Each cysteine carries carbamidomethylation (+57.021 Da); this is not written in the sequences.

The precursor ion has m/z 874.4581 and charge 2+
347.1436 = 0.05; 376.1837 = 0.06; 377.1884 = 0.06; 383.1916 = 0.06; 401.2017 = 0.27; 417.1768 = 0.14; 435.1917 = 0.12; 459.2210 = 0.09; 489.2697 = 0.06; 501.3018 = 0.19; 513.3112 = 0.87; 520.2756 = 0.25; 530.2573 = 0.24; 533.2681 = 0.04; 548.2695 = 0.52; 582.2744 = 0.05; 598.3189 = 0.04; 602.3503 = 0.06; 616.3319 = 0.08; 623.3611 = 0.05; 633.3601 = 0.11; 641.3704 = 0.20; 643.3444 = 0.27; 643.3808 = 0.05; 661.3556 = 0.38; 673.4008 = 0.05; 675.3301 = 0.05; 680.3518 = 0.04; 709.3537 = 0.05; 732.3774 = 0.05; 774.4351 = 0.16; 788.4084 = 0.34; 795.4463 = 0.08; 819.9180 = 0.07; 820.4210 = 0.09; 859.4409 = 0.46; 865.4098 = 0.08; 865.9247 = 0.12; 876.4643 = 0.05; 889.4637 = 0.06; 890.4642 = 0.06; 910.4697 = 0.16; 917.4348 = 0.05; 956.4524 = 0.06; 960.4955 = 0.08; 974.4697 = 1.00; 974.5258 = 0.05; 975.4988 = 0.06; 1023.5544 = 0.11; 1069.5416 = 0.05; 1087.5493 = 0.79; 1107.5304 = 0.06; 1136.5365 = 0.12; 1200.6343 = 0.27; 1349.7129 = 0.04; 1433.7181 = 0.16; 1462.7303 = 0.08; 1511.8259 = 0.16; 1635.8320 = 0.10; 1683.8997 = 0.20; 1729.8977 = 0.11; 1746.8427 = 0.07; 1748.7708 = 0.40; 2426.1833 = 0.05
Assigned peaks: 513.3112 y4+ | 641.3704 y5+ +Q | 788.4084 y6+ +M(ox) | 859.4409 y7+ +A | 974.4697 y8+ +D | 1087.5493 y9+ +L | 1200.6343 y10+ +L | 1462.7303 y12+ +DF | 401.2017 b4+ | 548.2695 b5+ +F | 661.3556 b6+ +L | 774.4351 b7+ +L | 889.4637 b8+ +D | 960.4955 b9+ +A | 1107.5304 b10+ +M(ox) | 795.4463 y7-CH4SO+ | 910.4697 y8-CH4SO+ | 956.4524 y8-H2O+ | 1023.5544 y9-CH4SO+ | 1069.5416 y9-H2O+ | 383.1916 b4-H2O+ | 530.2573 b5-H2O+ | 643.3444 b6-H2O+ | 520.2756 a5+ | 633.3601 a6+ | 376.1837 int(IDF) | 489.2697 int(IDFL) | 890.4642 b8+ isotope
Candidate: TAIDFLLDAM(ox)QPQIR
Conf.: 99%
Monoisotopic mass: 1746.8975 Da | Share of listed intensity explained: 69% | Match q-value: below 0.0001 | Order taken from the database: T1-I3, P12-R15

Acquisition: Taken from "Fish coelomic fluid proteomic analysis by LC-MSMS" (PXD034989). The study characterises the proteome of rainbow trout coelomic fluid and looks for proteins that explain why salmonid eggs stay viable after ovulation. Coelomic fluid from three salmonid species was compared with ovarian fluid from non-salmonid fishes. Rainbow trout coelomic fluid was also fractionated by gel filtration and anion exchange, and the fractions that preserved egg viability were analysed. For digestion, trypsin was used. Instrument | timsTOF Pro.